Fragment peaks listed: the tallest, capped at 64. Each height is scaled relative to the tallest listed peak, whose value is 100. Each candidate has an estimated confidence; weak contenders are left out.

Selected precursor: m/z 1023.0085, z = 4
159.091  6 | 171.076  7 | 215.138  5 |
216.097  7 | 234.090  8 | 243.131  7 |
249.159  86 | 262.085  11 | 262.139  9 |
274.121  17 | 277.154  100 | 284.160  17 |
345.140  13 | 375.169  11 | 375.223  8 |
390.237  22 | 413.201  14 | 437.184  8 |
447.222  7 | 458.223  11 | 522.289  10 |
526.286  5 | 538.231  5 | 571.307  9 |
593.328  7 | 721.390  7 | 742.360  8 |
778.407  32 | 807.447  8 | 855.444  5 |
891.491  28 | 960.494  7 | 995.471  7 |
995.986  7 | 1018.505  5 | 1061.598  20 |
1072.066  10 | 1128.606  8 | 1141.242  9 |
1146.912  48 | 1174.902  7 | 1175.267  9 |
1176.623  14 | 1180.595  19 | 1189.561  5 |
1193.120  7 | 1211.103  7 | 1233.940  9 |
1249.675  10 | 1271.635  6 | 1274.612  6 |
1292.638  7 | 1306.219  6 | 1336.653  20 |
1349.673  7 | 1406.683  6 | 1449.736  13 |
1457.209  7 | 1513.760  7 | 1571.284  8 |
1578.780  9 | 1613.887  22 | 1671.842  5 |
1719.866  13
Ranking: {"IYLC[+57.0215]TPSLDLTDIYKEEDVNKEIC[+57.0215]DGILGGAAFLDK": "99%"}
PTMs: carbamidomethylation on C4 and carbamidomethylation on C24; Calculated mass: 4088.0010 Da; Matched intensity: 75%; Bonds covered: 22 of 35; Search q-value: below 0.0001; From protein: Uncharacterized protein (aq_390, O66711); Measured neutral mass: 4088.005 Da; Residues the ladder does not order: I1-Y2, P6-L8, L10-T11, D12-I13, K15-D18, V19-K21, G26-I27, G30-A31, D35-K36
Explained peaks:
b2 277.154
a2 249.159
y31+++ 1146.912
y8 778.407
y9 891.491
b3 390.237
y11 1061.598
y13 1336.653
y32+++ 1180.595
internal-LC[+57.0215] 274.121
y12 1176.623
internal-PSLD 413.201
y31++ 1719.866
y14 1449.736
internal-LC[+57.0215]T 375.169
internal-C[+57.0215]T 262.085
y4 522.289
y2 262.139
y15 1578.780
y33+++ 1233.940
internal-C[+57.0215]T-CO 234.090
y28++ 1571.284
y3 375.223
internal-YLC[+57.0215] 437.184
y18++ 960.494
y23++ 1292.638
b24++ 1457.209
y5 593.328
y7 721.390
y27++ 1513.760
internal-EI 243.131
y22++ 1211.103
internal-AFLD 447.222
y25++ 1406.683
y34+++ 1271.635
internal-LT 215.138
internal-YLC[+57.0215]T 538.231
precursor-H2O++++ 1018.505
internal-PSLDL 526.286

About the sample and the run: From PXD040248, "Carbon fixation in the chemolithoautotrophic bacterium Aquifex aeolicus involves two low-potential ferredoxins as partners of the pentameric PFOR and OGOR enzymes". Organism of origin: Aquifex aeolicus. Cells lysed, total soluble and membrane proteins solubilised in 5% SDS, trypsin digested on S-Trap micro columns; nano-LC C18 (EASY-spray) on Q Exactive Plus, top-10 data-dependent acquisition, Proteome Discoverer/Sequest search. Sample conditions: strain: VF5; material: cells; medium: SME mineral medium with H2/CO2 and thiosulfate; time: late exponential phase; extract: soluble fraction. Proteins were digested with trypsin. Fragmentation used: HCD.